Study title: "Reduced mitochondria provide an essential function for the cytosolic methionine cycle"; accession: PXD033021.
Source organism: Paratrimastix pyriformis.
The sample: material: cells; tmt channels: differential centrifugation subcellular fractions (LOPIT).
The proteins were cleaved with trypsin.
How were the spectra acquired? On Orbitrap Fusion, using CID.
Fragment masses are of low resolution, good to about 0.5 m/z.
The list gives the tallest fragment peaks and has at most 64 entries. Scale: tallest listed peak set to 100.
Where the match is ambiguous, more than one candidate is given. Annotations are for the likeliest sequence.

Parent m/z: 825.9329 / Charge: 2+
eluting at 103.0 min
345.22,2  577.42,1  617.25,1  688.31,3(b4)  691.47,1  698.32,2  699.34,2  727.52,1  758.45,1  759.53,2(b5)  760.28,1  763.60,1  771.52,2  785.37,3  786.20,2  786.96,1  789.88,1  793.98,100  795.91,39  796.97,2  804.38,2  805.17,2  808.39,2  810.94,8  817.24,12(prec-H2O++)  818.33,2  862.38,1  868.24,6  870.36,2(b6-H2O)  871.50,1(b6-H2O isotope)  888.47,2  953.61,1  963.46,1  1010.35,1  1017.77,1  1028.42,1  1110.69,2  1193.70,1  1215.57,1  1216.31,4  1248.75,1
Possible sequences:
1. [+229.1629]-DLTEAEM[+15.9949]NILTR | very likely
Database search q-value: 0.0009 | Protein: Trafficking protein particle complex subunit 8 (PAPYR_5739, A0ABQ8UJE2) | Location: 128-139 | Species: Paratrimastix pyriformis